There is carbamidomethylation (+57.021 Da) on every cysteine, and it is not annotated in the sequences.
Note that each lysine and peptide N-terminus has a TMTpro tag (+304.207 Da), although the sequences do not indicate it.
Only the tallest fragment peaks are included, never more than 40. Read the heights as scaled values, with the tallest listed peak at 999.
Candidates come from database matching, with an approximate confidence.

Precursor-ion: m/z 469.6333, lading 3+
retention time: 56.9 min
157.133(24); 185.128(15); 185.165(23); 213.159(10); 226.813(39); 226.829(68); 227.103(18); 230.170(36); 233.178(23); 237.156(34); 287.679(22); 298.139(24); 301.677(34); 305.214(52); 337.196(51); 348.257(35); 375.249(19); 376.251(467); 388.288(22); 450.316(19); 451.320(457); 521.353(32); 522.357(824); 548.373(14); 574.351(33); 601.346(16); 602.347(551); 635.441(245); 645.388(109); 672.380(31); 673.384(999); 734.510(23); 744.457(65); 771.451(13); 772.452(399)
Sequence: APEAVIAK
Estimated confidence: 99%
Modified residues: only the fixed ones
Formula: C52[13C]14H113N11[15N]4O17
Calculated monoisotopic mass: 1405.8790 Da
Precursor error: -0.7 ppm
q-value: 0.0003
Neutral mass: 1405.878 Da
Residues the ladder does not order: P2-E3
Fragment annotation: 157.133 = int(IA-CO), 185.128 = int(IA), 185.165 = int(VI-CO), 213.159 = int(VI), 227.103 = int(PE), 298.139 = int(PEA), 305.214 = intact tag, 348.257 = a1, 376.251 = b1, 451.320 = y1, 522.357 = y2, 574.351 = a3, 602.347 = b3, 635.441 = y3, 645.388 = a4, 673.384 = b4, 734.510 = y4, 744.457 = a5, 772.452 = b5

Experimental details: Peptides were generated by digestion with trypsin. What were the spectra measured on? Orbitrap Fusion Lumos.